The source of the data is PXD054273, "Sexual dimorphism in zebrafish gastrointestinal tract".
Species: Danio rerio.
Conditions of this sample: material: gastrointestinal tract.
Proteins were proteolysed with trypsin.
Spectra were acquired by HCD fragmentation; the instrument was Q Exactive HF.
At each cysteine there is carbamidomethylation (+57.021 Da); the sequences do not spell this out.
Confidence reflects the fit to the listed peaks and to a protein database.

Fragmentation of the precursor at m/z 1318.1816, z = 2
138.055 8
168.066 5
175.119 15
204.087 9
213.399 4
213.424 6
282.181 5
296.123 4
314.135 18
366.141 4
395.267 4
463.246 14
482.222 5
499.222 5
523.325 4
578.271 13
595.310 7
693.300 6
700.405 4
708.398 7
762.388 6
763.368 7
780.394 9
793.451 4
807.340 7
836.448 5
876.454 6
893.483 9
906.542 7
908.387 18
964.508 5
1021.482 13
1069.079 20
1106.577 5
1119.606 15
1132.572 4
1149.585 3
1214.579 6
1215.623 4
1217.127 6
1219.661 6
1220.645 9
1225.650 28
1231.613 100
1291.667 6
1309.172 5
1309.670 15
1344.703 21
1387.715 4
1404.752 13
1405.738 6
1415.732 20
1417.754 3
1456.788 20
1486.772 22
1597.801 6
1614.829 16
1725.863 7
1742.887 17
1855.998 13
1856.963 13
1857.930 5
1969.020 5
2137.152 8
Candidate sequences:
- NAPDTPALLQQAALPLLTNDDCKR, 99%
Share of listed intensity explained: 81%
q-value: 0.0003
Interpreted peaks:
138.055 8 ?
168.066 5 ?
175.119 15 y1
204.087 9 ?
213.399 4 ?
213.424 6 ?
282.181 5 int(PAL)
296.123 4 int(PDT-H2O)
314.135 18 int(PDT)
366.141 4 ?
395.267 4 int(PALL)
463.246 14 y3
482.222 5 int(PDTPA)
499.222 5 b5
523.325 4 int(PALLQ)
578.271 13 y4
595.310 7 int(PDTPAL)
693.300 6 y5
700.405 4 ?
708.398 7 ?
762.388 6 b8-H2O
763.368 7 b8-NH3
780.394 9 b8
793.451 4 ?
807.340 7 y6
836.448 5 ?
876.454 6 b9-NH3
893.483 9 b9
906.542 7 ?
908.387 18 y7
964.508 5 ?
1021.482 13 y8
1069.079 20 y19²⁺
1106.577 5 ?
1119.606 15 y20²⁺
1132.572 4 b11-NH3
1149.585 3 b11
1214.579 6 y10-NH3
1215.623 4 ?
1217.127 6 y22-NH3²⁺
1219.661 6 ?
1220.645 9 b12
1225.650 28 y22²⁺
1231.613 100 y10
1291.667 6 b13
1309.172 5 precursor-H2O²⁺
1309.670 15 precursor-NH3²⁺
1344.703 21 y11
1387.715 4 b14-NH3
1404.752 13 b14
1405.738 6 ?
1415.732 20 y12
1417.754 3 ?
1456.788 20 ?
1486.772 22 y13
1597.801 6 y14-NH3
1614.829 16 y14
1725.863 7 y15-NH3
1742.887 17 y15
1855.998 13 y16
1856.963 13 ?
1857.930 5 ?
1969.020 5 y17
2137.152 8 y19